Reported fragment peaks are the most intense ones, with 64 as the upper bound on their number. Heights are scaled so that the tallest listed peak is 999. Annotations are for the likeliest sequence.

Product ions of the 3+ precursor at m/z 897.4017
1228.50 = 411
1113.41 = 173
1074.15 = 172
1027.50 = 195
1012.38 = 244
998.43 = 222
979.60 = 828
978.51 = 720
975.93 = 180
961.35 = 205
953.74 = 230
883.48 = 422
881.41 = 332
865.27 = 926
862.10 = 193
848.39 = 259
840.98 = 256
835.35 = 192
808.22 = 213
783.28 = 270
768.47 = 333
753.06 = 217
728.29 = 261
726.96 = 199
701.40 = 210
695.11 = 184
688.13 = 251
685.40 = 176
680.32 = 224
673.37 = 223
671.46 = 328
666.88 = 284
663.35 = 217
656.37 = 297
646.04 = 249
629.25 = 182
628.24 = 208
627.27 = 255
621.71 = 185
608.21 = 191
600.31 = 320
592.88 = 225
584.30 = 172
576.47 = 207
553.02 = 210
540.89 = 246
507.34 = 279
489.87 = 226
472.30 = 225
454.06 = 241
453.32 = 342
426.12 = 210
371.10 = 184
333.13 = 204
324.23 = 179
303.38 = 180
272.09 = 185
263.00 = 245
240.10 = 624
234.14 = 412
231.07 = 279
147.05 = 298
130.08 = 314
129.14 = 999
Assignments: a_1 or y_1-H2O = 129.14, y_1 = 147.05, y_2 = 234.14, y_3 = 333.13, b_4-H3PO4 = 453.32, y_9^2 = 489.87, y_5 = 507.34, b_5-H3PO4 = 584.30, b_16-H3PO4^3 = 600.31, y_6 = 608.21, b_12^2 = 728.29, b_7-H3PO4 = 768.47, y_8 = 881.41, b_8-H3PO4 = 883.48, y_9 = 978.51, b_9-H3PO4 = 998.43, b_10-H3PO4 = 1113.41, b_11-H3PO4 = 1228.50
Top candidate: RNIS(+79.97)MALDDDDEEKPSWTSSVSK
ID confidence: firm
Modified residues: phosphorylation on S4
Formula: C108H173N30O46PS
Calculated monoisotopic mass: 2689.1579 Da
Precursor mass error: +9.4 ppm

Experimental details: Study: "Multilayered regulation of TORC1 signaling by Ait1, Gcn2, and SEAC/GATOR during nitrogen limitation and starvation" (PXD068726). Species of origin: Saccharomyces cerevisiae. Proteins reduced/alkylated (TCEP, iodoacetamide), digested with LysC then trypsin, C18 desalted, phosphopeptides enriched with Ti(IV)-IMAC (flow-through kept for total protein); label-free LC-MS/MS on Orbitrap Fusion Lumos. Cleaved with trypsin. MS used: Orbitrap Fusion Lumos. Expect fragment mass errors of up to 0.5 m/z.